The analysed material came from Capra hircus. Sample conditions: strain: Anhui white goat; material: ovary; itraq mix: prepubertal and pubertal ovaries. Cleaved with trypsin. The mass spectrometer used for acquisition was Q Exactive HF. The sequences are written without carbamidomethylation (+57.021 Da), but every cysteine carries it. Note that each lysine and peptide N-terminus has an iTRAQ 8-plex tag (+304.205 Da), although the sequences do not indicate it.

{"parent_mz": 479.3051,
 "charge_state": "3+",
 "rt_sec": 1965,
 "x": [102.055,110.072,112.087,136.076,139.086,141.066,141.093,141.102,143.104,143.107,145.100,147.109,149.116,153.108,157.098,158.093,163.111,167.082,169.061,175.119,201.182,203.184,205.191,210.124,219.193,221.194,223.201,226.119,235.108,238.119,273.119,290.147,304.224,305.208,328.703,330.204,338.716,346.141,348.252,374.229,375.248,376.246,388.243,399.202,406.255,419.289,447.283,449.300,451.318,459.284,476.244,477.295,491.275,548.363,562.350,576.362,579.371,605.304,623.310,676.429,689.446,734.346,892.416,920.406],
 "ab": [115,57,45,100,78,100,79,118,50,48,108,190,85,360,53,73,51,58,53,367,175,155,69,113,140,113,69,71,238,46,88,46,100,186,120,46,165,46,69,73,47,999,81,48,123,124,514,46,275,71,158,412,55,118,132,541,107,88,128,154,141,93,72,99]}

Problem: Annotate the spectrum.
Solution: 451.32 y1 +K, 579.37 y2 +Q, 676.43 y3 +P, 338.72 y3(2+), 374.23 y4(2+) +A, 406.26 b1 +T, 477.30 b2 +A, 576.36 b3 +V, 689.45 b4 +L, 562.35 y2-NH3, 330.20 y3-NH3(2+), 459.28 b2-H2O, 449.30 a2, 548.36 a3, 305.21 intact tag

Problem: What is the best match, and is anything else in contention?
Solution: TAVLAPQK
Confidence: very strong
Not ruled out: none close

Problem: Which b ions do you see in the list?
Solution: b1, b2, b3 and b4.

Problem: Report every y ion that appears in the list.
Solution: y1, y2, y3 and y4.

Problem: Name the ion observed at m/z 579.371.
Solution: m/z 579.371 represents y2, namely the last 2 residues (QK), charge 1+.

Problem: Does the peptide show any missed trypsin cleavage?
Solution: No site was missed.